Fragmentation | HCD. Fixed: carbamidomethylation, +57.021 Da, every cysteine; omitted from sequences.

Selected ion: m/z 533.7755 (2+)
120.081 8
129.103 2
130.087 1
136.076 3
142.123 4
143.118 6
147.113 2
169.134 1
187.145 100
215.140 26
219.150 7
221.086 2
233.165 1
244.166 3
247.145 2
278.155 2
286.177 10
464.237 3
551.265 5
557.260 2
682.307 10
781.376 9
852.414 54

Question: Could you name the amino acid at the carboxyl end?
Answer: Lysine [K].

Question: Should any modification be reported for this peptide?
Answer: No, there is none to report.

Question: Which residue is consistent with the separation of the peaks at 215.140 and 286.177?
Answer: That is a gap of 71.037, so it matches alanine (A) (residue mass 71.037).

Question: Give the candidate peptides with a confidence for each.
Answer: TIAVMSWMK (confidence 99%)

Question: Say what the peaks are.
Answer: y1-18 (129.103) | y1-17 (130.087) | y1 (147.113) | a2 (187.145) | b2 (215.140) | y2 (278.155) | b3 (286.177) | y3 (464.237) | y4 (551.265) | y5 (682.307) | y6 (781.376) | y7 (852.414)

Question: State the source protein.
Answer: Carboxypeptidase D (CPD, O75976), residues 652 to 660.

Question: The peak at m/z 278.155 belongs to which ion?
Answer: m/z 278.155 is identified as y2, representing the last 2 residues (MK), charge 1+.

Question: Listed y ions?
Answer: y1, y2, y3, y4, y5, y6 and y7.